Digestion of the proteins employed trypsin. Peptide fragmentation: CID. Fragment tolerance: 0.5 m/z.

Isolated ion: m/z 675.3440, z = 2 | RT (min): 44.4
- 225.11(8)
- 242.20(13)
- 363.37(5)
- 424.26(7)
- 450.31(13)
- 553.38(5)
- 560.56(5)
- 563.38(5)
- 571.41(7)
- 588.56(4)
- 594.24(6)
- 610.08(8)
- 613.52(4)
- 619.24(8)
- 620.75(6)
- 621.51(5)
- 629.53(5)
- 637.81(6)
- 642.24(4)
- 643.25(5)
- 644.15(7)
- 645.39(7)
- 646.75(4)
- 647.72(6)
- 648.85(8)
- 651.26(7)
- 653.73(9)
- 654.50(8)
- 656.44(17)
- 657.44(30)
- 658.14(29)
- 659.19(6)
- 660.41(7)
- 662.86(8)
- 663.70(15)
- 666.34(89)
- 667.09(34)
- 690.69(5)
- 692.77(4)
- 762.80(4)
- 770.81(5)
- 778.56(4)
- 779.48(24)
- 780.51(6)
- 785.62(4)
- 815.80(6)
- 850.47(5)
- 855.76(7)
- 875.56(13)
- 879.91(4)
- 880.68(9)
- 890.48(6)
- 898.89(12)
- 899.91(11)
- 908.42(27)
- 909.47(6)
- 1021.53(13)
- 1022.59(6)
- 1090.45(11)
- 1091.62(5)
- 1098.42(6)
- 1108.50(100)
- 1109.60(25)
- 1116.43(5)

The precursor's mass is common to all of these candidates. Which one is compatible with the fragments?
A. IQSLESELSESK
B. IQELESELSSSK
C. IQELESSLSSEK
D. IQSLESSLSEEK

Candidate A.

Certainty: 99%
Peaks accounted for: y3 = 363.37; y4 = 450.31; y5 = 563.38; y7 = 779.48; y8 = 908.42; y9 = 1021.53; y10 = 1108.50; b2 = 242.20; b5 = 571.41; b6 = 658.14; b10 = 1116.43; y8-18 = 890.48; y10-18 = 1090.45; y11-18(2+) = 610.08; b2-17 = 225.11; b4-18 = 424.26; b5-18 = 553.38; b10-18 = 1098.42; precursor-18(2+) = 666.34; b6 iso1 = 659.19; y7 iso1 = 780.51; y8 iso1 = 909.47; y9 iso1 = 1022.59; y10 iso1 = 1109.60